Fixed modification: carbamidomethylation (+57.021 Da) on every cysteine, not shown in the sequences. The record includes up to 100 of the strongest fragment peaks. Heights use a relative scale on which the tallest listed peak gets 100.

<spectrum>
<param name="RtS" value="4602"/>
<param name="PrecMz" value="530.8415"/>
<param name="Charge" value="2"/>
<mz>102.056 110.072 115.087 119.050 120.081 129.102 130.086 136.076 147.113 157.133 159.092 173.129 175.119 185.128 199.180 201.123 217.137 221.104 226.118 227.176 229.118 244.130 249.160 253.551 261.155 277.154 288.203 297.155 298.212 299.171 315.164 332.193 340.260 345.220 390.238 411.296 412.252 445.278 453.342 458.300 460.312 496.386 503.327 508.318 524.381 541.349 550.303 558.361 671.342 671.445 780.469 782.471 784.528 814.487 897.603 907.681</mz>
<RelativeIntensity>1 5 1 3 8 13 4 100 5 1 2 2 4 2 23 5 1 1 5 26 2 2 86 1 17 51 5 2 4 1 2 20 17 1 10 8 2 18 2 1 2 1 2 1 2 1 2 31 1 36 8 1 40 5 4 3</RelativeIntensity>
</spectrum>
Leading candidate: YLIILLANK - 0.99
Modified residues: none | Formula: C52H89N11O12 | Calculated mass: 1059.6692 Da | Mass error: -0.7 ppm | Matched intensity: 86% | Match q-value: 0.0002 | Order not shown by the fragments: Y1-L2
Peak identities: 129.102 -> y1-H2O; 130.086 -> y1-NH3; 136.076 -> immonium Y; 147.113 -> y1; 157.133 -> int. LA-CO; 185.128 -> int. LA; 199.180 -> int. LI-CO; 227.176 -> int. LI; 244.130 -> y2-NH3; 249.160 -> a2; 261.155 -> y2; 277.154 -> b2; 298.212 -> int. LLA; 299.171 -> int. LAN; 315.164 -> y3-NH3; 332.193 -> y3; 340.260 -> int. LII; 390.238 -> b3; 411.296 -> int. ILLA; 412.252 -> int. LLAN; 445.278 -> y4; 453.342 -> int. LIIL; 503.327 -> b4; 558.361 -> y5; 671.445 -> y6; 784.528 -> y7

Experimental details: The sample was prepared from Drosophila melanogaster. Experimental condition: strain: w1118; material: sperm from seminal vesicles; time: 7 days old; medium: cornmeal medium. Protease used: trypsin. Data were collected on Q Exactive.